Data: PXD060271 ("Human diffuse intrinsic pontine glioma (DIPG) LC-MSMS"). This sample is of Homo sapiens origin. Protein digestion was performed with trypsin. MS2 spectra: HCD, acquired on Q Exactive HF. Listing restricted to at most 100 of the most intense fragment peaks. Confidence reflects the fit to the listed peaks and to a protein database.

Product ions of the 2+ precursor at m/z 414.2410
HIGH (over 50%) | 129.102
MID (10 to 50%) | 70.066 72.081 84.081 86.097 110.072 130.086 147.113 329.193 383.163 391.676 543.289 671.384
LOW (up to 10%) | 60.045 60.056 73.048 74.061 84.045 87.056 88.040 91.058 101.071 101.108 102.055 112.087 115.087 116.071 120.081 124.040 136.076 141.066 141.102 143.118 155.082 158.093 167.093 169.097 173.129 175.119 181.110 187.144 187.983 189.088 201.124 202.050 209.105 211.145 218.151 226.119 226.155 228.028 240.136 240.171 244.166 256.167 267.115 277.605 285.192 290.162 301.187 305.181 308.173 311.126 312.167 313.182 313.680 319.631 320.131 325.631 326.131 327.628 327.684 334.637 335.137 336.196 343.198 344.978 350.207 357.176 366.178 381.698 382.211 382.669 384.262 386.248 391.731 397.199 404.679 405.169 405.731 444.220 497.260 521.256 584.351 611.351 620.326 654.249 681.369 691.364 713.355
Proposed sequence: (cam)-VKVDGPR
Match confidence: 90%
PTMs: carbamidomethylation on the N-terminus
Elemental formula: C35H62N12O11
Mass error: +1.6 ppm
Intensity explained: 50%
Bonds covered: 5 of 6
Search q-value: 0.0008
Source protein: Serine/arginine-rich splicing factor 1 (SRSF1, Q07955)
Position in protein: 192-198
Observed mass: 826.467 Da
Identified fragments: 70.066 = imm(P), 72.081 = imm(V), 84.081 = imm(K-NH3), 88.040 = imm(D), 101.108 = imm(K), 112.087 = imm(R-NH3), 129.102 = a1, 155.082 = internal GP, 158.093 = y1-NH3, 175.119 = y1, 285.192 = b2, 312.167 = y3-NH3, 327.684 = y6-NH3^2, 329.193 = y3, 336.196 = y6^2, 343.198 = internal KVD, 384.262 = b3, 405.731 = p-NH3^2, 444.220 = y4, 543.289 = y5, 671.384 = y6